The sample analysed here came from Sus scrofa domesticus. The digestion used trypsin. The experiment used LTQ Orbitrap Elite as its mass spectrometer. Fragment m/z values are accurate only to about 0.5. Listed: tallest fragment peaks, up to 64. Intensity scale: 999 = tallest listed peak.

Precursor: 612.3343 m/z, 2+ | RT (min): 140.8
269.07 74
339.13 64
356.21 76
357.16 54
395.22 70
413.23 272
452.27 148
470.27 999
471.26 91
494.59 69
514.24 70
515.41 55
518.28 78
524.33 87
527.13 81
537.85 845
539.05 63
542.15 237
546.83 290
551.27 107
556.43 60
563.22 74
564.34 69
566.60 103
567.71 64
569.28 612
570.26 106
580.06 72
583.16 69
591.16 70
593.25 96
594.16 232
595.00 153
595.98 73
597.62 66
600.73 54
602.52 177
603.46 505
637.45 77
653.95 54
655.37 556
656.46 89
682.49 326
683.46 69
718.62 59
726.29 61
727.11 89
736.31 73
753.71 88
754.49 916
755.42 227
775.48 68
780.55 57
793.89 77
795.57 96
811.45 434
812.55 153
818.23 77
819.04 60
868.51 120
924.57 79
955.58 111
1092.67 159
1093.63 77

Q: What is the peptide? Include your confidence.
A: GLEELLVGGSHL [99%]

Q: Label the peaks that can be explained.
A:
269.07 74 y2+
339.13 64 ?
356.21 76 y3+
357.16 54 ?
395.22 70 y4-H2O+
413.23 272 y4+
452.27 148 y5-H2O+
470.27 999 y5+
471.26 91 y5+ isotope
494.59 69 ?
514.24 70 a5+
515.41 55 ?
518.28 78 ?
524.33 87 b5-H2O+
527.13 81 ?
537.85 845 ?
539.05 63 ?
542.15 237 ?
546.83 290 b11++
551.27 107 y6-H2O+
556.43 60 ?
563.22 74 ?
564.34 69 ?
566.60 103 ?
567.71 64 ?
569.28 612 y6+
570.26 106 y6+ isotope
580.06 72 ?
583.16 69 ?
591.16 70 ?
593.25 96 ?
594.16 232 ?
595.00 153 ?
595.98 73 ?
597.62 66 ?
600.73 54 ?
602.52 177 ?
603.46 505 p-H2O++
637.45 77 b6-H2O+
653.95 54 ?
655.37 556 b6+
656.46 89 b6+ isotope
682.49 326 y7+
683.46 69 y7+ isotope
718.62 59 ?
726.29 61 ?
727.11 89 ?
736.31 73 ?
753.71 88 ?
754.49 916 b7+
755.42 227 b7+ isotope
775.48 68 ?
780.55 57 ?
793.89 77 ?
795.57 96 y8+
811.45 434 b8+
812.55 153 b8+ isotope
818.23 77 ?
819.04 60 ?
868.51 120 b9+
924.57 79 y9+
955.58 111 b10+
1092.67 159 b11+
1093.63 77 b11+ isotope